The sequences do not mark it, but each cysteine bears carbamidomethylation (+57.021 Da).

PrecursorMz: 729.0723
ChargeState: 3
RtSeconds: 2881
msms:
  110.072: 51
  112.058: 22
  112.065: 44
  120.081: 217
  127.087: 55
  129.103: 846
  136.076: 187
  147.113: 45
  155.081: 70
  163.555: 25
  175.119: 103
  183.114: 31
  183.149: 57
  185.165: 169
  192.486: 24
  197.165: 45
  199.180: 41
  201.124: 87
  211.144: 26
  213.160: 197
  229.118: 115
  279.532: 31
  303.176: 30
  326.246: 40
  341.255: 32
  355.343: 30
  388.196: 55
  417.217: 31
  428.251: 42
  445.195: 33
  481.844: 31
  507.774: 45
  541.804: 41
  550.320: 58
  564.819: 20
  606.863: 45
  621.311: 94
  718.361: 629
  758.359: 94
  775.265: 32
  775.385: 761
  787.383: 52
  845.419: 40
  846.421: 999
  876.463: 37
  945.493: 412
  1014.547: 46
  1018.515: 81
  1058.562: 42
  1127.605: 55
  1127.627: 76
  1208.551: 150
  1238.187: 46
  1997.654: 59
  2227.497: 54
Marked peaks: 175.12 [y(1)]; 303.18 [y(3)]; 417.22 [y(4)]; 621.31 [y(6)]; 718.36 [y(7)]; 775.39 [y(8)]; 388.20 [y(8)++]; 846.42 [y(9)]; 945.49 [y(10)]; 1058.56 [y(11)]; 341.26 [b(3)]; 1014.55 [b(9)]; 507.77 [b(9)++]; 1127.63 [b(10)]; 758.36 [y(8)-NH3]; 211.14 [b(2)-NH3]; 127.09 [internal GP-CO]; 155.08 [internal GP]; 185.17 [internal VL-CO]; 201.12 [internal DL-CO]; 213.16 [internal VL]; 229.12 [internal DL]; 326.25 [internal LLV]; 428.25 [internal KADL]; 120.08 [immonium F]
Candidate sequences:
  KVLEETKADLLVAGPGFNAGR (high)
PTMs: none | Elemental formula: C97H161N27O30 | Calculated mass: 2184.1903 Da | Precursor error: +2.2 ppm | Bond coverage: 11 of 20 | Protein: Glycine reductase complex selenoprotein GrdB2 (TPE_2133, S5ZPS2) | Residues: 73-93 | Residues the ladder does not order: K1-L3, E4-D9, G16-F17, A19-G20

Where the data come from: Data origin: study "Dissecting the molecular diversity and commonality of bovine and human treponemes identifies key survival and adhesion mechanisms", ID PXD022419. Experimental condition: organism: Treponema pedis; material: cell pellet. Proteins were proteolysed with trypsin. Which instrument? Q Exactive.